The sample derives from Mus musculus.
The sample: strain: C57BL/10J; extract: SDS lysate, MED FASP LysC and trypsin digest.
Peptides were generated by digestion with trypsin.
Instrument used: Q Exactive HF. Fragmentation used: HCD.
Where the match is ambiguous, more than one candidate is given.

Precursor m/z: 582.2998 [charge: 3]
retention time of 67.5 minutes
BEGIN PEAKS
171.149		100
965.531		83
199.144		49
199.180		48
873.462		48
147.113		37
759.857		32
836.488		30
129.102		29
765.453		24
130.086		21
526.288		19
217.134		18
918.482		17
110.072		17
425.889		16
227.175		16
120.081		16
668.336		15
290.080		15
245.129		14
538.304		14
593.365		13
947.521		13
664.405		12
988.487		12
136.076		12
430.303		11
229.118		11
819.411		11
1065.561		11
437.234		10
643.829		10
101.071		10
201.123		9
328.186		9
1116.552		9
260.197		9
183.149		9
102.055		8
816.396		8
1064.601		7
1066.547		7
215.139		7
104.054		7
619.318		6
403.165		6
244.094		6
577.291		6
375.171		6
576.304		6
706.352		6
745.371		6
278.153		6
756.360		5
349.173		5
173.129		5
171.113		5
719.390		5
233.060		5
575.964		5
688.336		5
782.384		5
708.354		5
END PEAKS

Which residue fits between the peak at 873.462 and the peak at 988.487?
The interval measures 115.025 and matches aspartate (D), residue mass 115.027.

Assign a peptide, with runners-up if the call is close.
LLCEGLQDPQCRLEK, probability 90%

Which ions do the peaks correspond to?
199.18 a2
873.46 y7
147.11 y1
759.86 y13++
129.10 y1-H2O
130.09 y1-NH3
227.18 b2
290.08 internal CEG
988.49 y8
437.23 y7++
643.83 y11++
101.07 imm Q
1116.55 y9
102.06 imm E
816.40 y14++
403.17 internal LCEG
708.35 y12++
Probable co-eluting peptide: VVEATAYGLIK, 2+, precursor 582.34. Ions: b2 199.14, y2 260.20, b3 328.19, y4 430.30, y5 593.37, y6 664.41, y7 765.45, y8 836.49, y9 965.53, y10 1064.60